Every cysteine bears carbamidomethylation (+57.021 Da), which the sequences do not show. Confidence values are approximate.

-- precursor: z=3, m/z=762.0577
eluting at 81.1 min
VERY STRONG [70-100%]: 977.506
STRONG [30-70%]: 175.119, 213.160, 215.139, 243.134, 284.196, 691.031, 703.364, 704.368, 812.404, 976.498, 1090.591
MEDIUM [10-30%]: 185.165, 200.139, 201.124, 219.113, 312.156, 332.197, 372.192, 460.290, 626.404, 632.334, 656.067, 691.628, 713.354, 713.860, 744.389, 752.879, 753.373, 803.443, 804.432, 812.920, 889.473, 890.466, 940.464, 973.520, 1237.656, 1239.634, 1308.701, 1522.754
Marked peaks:
175.119,y1
215.139,a2
243.134,b2
332.197,internal LFA
372.192,b3-H2O
626.404,y6
713.354,y13 2+
744.389,b7-H2O
752.879,y14-H2O 2+
753.373,y14-NH3 2+
812.404,y15 2+
1239.634,y12
1522.754,y14
Best hit: ELFASLTPWACGSHTPLLAGR
Confidence in the match: probable
Runners-up: none
Theoretical neutral mass: 2283.1470 Da
Precursor error: +1.9 ppm
Explained intensity: 28%
Cleavages seen: 7 of 20
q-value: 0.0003
From protein: TBC1 domain family member 9B (TBC1D9B, Q66K14)
Taxon: Homo sapiens

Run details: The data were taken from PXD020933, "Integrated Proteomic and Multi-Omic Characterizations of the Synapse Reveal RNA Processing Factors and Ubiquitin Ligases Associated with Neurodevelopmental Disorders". Species in the dataset: Homo sapiens and Mus musculus. Recorded for this sample: strain: hiPSC-derived induced neurons; material: induced neurons; time: 3 weeks; extract: postsynaptic density fraction. The enzyme used for digestion was trypsin. Spectra were acquired by HCD fragmentation; the instrument was Q Exactive.